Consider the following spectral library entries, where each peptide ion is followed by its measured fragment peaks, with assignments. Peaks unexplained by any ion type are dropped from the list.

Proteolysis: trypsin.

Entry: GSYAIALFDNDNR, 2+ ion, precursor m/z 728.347
- 289.162: 28 y2
- 290.113: 24 b3-H2O
- 308.124: 20 b3
- 351.166: 7 a4
- 379.162: 28 b4
- 518.231: 31 y4
- 633.258: 16 y5
- 780.328: 52 y6
- 893.411: 54 y7
- 964.449: 100 y8
- 1077.532: 34 y9
- 1148.569: 11 y10
Match confidence: 0.99